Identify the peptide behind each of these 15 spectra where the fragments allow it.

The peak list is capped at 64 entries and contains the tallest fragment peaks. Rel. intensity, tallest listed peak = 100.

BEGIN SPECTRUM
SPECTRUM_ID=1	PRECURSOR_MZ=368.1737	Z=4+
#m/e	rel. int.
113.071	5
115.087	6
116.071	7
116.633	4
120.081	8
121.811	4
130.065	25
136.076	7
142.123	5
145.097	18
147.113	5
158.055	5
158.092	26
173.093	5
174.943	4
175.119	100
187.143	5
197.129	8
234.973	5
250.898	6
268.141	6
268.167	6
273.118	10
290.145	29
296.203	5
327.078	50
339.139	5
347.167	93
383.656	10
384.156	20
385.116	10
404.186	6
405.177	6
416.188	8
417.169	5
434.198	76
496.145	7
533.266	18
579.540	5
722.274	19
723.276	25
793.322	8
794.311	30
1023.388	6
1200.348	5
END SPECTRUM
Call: no reliable match

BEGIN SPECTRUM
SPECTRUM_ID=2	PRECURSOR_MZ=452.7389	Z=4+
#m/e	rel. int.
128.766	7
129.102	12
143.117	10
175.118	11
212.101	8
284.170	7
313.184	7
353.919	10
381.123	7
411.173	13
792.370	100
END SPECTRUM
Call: unidentified

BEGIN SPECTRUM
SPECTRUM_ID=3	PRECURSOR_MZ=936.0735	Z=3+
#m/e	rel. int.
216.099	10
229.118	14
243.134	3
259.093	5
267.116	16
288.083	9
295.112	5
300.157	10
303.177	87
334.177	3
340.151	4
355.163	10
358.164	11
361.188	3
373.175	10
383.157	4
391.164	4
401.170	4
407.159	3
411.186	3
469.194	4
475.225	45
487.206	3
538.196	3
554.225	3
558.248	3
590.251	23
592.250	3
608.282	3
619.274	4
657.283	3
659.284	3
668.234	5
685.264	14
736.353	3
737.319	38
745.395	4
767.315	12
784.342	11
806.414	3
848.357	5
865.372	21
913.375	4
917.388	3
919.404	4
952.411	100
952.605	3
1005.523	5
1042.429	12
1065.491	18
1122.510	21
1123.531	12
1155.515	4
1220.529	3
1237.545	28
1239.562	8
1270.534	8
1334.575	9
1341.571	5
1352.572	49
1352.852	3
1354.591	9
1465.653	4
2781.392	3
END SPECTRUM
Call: unknown

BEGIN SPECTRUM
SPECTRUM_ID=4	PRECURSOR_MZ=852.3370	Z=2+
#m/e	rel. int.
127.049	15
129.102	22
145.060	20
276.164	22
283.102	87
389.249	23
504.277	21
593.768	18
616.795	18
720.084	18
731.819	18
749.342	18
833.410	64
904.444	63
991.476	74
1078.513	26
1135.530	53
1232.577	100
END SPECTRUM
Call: SGC(+57.02)S(+79.97)PGSSASNQDITR - 75% or S(+79.97)GC(+57.02)SPGSSASNQDITR - 25%
The fragments leave the site open.
Explained peaks (first sequence):
127.049  b2-H2O
145.060  b2
276.164  y2
389.249  y3
504.277  y4
616.795  y12(2+)
833.410  y7
904.444  y8
991.476  y9
1078.513  y10
1135.530  y11
1232.577  y12

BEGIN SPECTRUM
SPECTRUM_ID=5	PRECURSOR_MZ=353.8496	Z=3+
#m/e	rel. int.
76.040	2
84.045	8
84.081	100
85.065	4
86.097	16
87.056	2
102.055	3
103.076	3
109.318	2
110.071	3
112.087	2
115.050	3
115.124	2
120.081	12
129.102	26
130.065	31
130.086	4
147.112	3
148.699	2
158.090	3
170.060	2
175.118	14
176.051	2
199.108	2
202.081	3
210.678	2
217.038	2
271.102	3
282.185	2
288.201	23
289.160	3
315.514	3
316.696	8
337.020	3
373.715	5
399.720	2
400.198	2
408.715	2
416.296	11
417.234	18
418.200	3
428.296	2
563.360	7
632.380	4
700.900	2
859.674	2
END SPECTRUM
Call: KSNS(+79.97)FKLR - 99%
Monoisotopic mass: 1058.5274 Da
Residues whose order the peaks leave open: K1-S4
Explained peaks:
84.081  immonium K-NH3
86.097  immonium L/I
87.056  immonium N
112.087  immonium R-NH3
120.081  immonium F
158.090  y1-NH3
175.118  y1
199.108  b2-NH3
282.185  y4(2+)
288.201  y2
316.696  y5-H3PO4(2+)
373.715  y6-H3PO4(2+)
416.296  y3
417.234  y7-H3PO4(2+)
563.360  y4
632.380  y5-H3PO4

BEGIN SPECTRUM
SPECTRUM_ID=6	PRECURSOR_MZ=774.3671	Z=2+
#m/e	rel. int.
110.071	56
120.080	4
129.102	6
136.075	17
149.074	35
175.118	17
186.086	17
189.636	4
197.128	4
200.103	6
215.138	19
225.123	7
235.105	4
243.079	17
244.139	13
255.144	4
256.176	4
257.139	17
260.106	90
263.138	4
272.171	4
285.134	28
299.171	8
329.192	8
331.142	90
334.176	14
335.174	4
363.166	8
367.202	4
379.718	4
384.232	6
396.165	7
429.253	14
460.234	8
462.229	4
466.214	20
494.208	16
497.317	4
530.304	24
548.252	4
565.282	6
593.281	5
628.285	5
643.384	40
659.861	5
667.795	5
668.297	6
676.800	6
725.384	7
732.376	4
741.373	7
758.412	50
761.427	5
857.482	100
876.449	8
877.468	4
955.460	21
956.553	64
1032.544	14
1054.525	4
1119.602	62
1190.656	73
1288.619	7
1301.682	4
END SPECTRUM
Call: MQAYVVDITGKS(+79.97)R - 98%
Monoisotopic mass: 1546.7215 Da
Residues whose order the peaks leave open: M1-Q2, V6-D7, T9-S12
Explained peaks:
136.075  immonium Y
175.118  y1
197.128  int IT-H2O
200.103  int QA
215.138  int IT
235.105  int AY
243.079  b2-NH3
244.139  y2-H3PO4
260.106  b2
263.138  int YV
331.142  b3
334.176  int AYV
335.174  int AYV isotope
363.166  int QAY
379.718  y7-H3PO4(2+)
429.253  y4-H3PO4
462.229  int QAYV
466.214  a4
494.208  b4
530.304  y5-H3PO4
565.282  a5
593.281  b5
628.285  y5
643.384  y6-H3PO4
659.861  y12-H3PO4(2+)
725.384  p-H3PO4(2+)
741.373  y6
758.412  y7-H3PO4
857.482  y8-H3PO4
955.460  y8
956.553  y9-H3PO4
1054.525  y9
1119.602  y10-H3PO4
1190.656  y11-H3PO4
1288.619  y11

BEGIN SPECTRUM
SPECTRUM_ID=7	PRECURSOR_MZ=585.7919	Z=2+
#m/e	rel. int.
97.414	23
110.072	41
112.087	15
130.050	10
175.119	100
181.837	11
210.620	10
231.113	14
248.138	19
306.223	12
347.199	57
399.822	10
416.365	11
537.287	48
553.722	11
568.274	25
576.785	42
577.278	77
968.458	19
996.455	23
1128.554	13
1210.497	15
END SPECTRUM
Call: unassigned

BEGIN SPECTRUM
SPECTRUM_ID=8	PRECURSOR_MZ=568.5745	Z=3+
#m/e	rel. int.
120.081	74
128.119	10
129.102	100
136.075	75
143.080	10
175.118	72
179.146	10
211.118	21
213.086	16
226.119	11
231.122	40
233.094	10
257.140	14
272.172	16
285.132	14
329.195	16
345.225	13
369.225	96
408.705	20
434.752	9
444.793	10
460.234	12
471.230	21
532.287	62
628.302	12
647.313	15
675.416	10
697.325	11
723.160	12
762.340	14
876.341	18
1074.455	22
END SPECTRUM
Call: ARPSTDS(+79.97)FDDYPPR - 90%
Monoisotopic mass: 1702.6988 Da
Residues whose order the peaks leave open: A1-T5, S7-F8
Explained peaks:
120.081  immonium F
136.075  immonium Y
175.118  y1
211.118  b2-NH3
257.140  b5(2+)
272.172  y2
369.225  y3
532.287  y4
628.302  b6
647.313  y5
697.325  b7-H3PO4
762.340  y6
1074.455  b10-H3PO4

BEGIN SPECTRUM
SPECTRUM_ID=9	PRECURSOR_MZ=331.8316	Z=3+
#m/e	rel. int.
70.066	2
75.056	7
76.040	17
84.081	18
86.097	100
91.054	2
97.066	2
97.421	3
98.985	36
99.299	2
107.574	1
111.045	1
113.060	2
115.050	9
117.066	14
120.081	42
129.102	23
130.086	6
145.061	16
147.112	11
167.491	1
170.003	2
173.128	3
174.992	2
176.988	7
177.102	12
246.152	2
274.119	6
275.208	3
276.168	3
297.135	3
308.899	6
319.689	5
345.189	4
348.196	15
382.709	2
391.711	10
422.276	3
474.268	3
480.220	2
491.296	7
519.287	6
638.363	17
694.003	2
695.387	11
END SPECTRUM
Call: LSGFS(+79.97)FKK - 99%
Monoisotopic mass: 992.4732 Da
Residues whose order the peaks leave open: L1-S5
Explained peaks:
84.081  immonium K-NH3
86.097  immonium L/I
117.066  int SG-CO
120.081  immonium F
129.102  y1-H2O
130.086  y1-NH3
145.061  int SG
147.112  y1
173.128  a2
246.152  y4-H3PO4(2+)
275.208  y2
276.168  int FK
319.689  y5-H3PO4(2+)
348.196  y6-H3PO4(2+)
391.711  y7-H3PO4(2+)
422.276  y3
491.296  y4-H3PO4
638.363  y5-H3PO4
695.387  y6-H3PO4

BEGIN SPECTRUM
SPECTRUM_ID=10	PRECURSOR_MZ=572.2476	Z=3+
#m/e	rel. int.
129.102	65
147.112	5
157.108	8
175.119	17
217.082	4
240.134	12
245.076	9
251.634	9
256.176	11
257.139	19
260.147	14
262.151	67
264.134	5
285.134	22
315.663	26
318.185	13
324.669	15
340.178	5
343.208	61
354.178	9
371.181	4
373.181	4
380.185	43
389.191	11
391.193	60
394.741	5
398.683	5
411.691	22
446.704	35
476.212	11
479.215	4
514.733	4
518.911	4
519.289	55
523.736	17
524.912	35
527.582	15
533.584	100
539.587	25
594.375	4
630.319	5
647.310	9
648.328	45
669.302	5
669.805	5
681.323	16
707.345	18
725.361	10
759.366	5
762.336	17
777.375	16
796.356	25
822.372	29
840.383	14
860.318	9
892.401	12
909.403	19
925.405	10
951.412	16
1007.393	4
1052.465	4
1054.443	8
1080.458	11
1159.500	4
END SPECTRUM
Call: RVSPTS(+79.97)DDEEKESR - 55% or RVSPT(+79.97)SDDEEKESR - 40% or RVS(+79.97)PTSDDEEKESR - 5%
The fragments leave the site open.
Explained peaks (first sequence):
157.108  y1-H2O
175.119  y1
217.082  int ES
245.076  int DE
251.634  y4-NH3(2+)
256.176  b2
260.147  y4(2+)
262.151  y2
315.663  y5-H2O(2+)
324.669  y5(2+)
343.208  b3
373.181  y3-H2O
380.185  y6-H2O(2+)
389.191  y6(2+)
391.193  y3
446.704  y7(2+)
519.289  y4
539.587  p-H3PO4(3+)
630.319  y5-H2O
648.328  y5
725.361  b7-H3PO4
759.366  y6-H2O
777.375  y6
840.383  b8-H3PO4
892.401  y7

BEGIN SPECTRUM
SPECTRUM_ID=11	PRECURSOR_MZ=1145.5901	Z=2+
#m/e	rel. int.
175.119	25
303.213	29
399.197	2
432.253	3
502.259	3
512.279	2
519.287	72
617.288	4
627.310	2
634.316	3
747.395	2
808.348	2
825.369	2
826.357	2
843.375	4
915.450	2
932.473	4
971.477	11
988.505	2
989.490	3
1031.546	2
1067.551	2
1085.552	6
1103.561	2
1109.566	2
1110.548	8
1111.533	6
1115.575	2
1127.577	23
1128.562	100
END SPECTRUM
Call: unidentified

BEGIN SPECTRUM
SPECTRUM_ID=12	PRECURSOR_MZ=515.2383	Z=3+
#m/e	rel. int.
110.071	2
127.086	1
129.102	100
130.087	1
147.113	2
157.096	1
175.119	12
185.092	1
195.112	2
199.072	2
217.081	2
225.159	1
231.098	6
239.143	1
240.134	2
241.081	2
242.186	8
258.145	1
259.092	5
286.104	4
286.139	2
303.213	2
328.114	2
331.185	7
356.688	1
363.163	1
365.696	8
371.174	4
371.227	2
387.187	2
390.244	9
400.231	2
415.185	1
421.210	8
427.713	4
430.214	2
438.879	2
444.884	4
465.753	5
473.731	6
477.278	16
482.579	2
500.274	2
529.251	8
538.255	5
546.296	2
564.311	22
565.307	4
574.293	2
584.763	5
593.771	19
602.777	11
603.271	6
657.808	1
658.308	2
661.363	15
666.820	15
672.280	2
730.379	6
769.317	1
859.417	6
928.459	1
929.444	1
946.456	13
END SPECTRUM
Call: IKEESES(+79.97)PSSSKR - 99%
Monoisotopic mass: 1542.6927 Da
Residues whose order the peaks leave open: I1-K2, S5-S7
Explained peaks:
157.096  int PS-CO
175.119  y1
185.092  int PS
199.072  int ES-H2O
217.081  int ES
225.159  b2-NH3
231.098  int EE-CO
239.143  y4(2+)
240.134  int KE-H2O
241.081  int EE-H2O
242.186  b2
258.145  int KE
259.092  int EE
303.213  y2
331.185  y6(2+)
365.696  y7-H3PO4(2+)
371.227  b3
387.187  int KEE
390.244  y3
430.214  y8-H3PO4(2+)
473.731  y9-H3PO4(2+)
477.278  y4
482.579  p-H3PO4(3+)
500.274  b4
538.255  y10-H3PO4(2+)
546.296  y5-H2O
564.311  y5
565.307  y5 isotope
602.777  y11-H3PO4(2+)
603.271  y11-H3PO4(2+) isotope
661.363  y6
666.820  y12-H3PO4(2+)
730.379  y7-H3PO4
946.456  y9-H3PO4

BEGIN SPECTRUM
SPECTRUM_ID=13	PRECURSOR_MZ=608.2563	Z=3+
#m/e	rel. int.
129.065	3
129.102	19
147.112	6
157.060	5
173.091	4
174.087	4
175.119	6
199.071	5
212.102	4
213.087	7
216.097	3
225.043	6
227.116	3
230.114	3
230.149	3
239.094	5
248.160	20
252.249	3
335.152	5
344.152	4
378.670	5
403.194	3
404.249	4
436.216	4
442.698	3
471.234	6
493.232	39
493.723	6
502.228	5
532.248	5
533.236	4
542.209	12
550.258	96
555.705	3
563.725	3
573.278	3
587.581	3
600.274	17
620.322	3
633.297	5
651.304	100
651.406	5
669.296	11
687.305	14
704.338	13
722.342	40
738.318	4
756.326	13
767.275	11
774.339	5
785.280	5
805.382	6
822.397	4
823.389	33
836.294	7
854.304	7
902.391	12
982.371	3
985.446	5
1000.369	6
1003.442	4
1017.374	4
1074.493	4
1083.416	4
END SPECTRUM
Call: SRTGS(+79.97)ESSQTATGGSSSR - 65% or SRT(+79.97)GSESSQTATGGSSSR - 20% or S(+79.97)RTGSESSQTATGGSSSR - 10%
The fragments leave the site open.
Explained peaks (first sequence):
173.091  int TA
175.119  y1
212.102  int QT-H2O
216.097  int SQ
227.116  b2-NH3
230.114  int QT
344.152  b7-H3PO4(2+)
403.194  y9-H2O(2+)
436.216  y4
471.234  b5-H3PO4
493.232  y5
502.228  b10-H3PO4(2+)
532.248  y6-H2O
533.236  y6-NH3
542.209  b10-H2O(2+)
550.258  y6
600.274  b6-H3PO4
633.297  y7-H2O
651.304  y7
687.305  b7-H3PO4
722.342  y8
767.275  b7-H2O
774.339  b8-H3PO4
785.280  b7
805.382  y9-H2O
823.389  y9
854.304  b8-H2O
902.391  b9-H3PO4
1000.369  b9
1003.442  b10-H3PO4
1083.416  b10-H2O

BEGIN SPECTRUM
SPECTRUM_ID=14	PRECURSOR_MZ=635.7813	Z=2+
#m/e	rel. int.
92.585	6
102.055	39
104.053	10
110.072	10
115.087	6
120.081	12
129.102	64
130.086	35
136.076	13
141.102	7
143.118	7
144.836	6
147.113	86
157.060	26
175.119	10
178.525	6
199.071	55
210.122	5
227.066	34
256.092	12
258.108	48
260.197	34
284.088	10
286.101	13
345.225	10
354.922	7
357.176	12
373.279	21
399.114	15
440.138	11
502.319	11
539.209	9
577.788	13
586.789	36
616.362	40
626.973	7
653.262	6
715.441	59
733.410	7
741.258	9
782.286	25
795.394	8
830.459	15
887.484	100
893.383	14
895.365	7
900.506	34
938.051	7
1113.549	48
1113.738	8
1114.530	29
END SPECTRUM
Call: SS(+79.97)EGDVNELLK - 60% or S(+79.97)SEGDVNELLK - 40%
The fragments leave the site open.
Explained peaks (first sequence):
102.055  immonium E
129.102  y1-H2O
130.086  y1-NH3
147.113  y1
157.060  b2-H3PO4
260.197  y2
286.101  b3-H3PO4
357.176  int NEL
373.279  y3
502.319  y4
586.789  p-H3PO4(2+)
616.362  y5
715.441  y6
830.459  y7
887.484  y8

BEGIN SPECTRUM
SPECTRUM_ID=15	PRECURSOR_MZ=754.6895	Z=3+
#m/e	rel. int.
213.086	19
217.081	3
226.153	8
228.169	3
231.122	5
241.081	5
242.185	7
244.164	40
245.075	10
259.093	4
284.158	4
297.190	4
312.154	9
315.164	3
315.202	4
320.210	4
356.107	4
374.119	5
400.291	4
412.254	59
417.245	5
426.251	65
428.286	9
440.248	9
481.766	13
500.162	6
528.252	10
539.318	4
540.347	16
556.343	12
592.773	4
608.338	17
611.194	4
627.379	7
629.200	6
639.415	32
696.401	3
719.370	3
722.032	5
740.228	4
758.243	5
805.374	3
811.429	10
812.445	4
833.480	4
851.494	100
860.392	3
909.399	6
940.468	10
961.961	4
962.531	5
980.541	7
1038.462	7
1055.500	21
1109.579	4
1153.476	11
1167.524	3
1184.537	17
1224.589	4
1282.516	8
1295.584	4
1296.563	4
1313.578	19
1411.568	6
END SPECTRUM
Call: KLSVQAS(+79.97)DEDEEPDVKPAPK - 99%
Monoisotopic mass: 2261.0464 Da
Residues whose order the peaks leave open: K1-L2, S3-V4, S7-D8, E9-D10, P13-D14, P19-K20
Explained peaks:
213.086  int PD
217.081  int DE-CO
226.153  y2-H2O
228.169  int VK
241.081  int EE-H2O
242.185  b2
244.164  y2
245.075  int DE
259.093  int EE
297.190  y3-H2O
312.154  int PDV
315.164  int SVQ
315.202  y3
320.210  y6(2+)
356.107  int EDE-H2O
374.119  int EDE
400.291  a4
412.254  y4
417.245  y8-H2O(2+)
426.251  y8(2+)
428.286  b4
440.248  int PDVK
481.766  y9-H2O(2+)
528.252  b10-H3PO4(2+)
539.318  b5-NH3
540.347  y5
556.343  b5
592.773  b11-H3PO4(2+)
608.338  int PDVKPA
627.379  b6
639.415  y6
696.401  b7-H3PO4
722.032  p-H3PO4(3+)
811.429  b8-H3PO4
812.445  b8-H3PO4 isotope
833.480  y8-H2O
851.494  y8
909.399  b8
940.468  b9-H3PO4
962.531  y9-H2O
980.541  y9
1055.500  b10-H3PO4
1109.579  y10
1153.476  b10
1184.537  b11-H3PO4
1282.516  b11
1313.578  b12-H3PO4
1411.568  b12

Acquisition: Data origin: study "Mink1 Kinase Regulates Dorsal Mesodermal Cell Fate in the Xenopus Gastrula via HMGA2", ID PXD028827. The sample under study is from Xenopus tropicalis. Embryos lysed in RIPA buffer with protease and phosphatase inhibitors, soluble fraction kept, Bradford quantification; peptides split into enriched and flow-through fractions; LC-MS/MS on Orbitrap. The measurements were made on LTQ Orbitrap Elite.